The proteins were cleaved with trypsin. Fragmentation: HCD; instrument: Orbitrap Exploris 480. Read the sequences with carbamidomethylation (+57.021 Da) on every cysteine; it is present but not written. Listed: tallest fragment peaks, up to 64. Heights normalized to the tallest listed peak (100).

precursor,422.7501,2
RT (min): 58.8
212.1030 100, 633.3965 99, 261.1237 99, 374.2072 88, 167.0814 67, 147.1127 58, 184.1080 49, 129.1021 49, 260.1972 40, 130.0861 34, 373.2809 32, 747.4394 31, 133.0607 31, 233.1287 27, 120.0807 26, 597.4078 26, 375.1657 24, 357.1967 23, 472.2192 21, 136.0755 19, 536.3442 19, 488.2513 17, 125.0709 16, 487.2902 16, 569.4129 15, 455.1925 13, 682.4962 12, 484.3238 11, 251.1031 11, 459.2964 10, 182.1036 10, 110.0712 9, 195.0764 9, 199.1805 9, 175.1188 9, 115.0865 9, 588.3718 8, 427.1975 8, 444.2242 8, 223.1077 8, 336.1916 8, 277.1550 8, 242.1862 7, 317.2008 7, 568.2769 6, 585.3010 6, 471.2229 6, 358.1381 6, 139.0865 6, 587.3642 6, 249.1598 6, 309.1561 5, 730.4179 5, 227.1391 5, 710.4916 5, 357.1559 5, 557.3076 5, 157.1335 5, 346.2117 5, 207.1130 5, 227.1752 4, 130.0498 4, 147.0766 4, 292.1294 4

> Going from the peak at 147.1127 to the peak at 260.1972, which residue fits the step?
A residue mass of 113.0841, that of leucine or isoleucine (L/I), matches the observed gap of 113.0845.

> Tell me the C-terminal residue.
K (lysine).

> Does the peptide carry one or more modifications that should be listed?
No modifications to list.

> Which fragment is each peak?
129.1021	y1-H2O
130.0861	y1-NH3
136.0755	Y immonium
147.1127	y1
184.1080	a2
195.0764	b2-NH3
199.1805	internal IL-CO
212.1030	b2
227.1752	internal IL
233.1287	internal PY-CO
242.1862	y2-H2O
249.1598	internal YI-CO
260.1972	y2
261.1237	internal PY
277.1550	internal YI
292.1294	b3-NH3
309.1561	b3
317.2008	y5++
373.2809	y3
374.2072	internal PYI
375.1657	internal NPY
444.2242	a4
455.1925	b4-NH3
472.2192	b4
487.2902	internal PYIL
488.2513	internal NPYI
536.3442	y4
557.3076	a5
568.2769	b5-NH3
585.3010	b5
633.3965	y5
730.4179	y6-NH3
747.4394	y6

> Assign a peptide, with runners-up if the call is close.
PNPYILK (99%)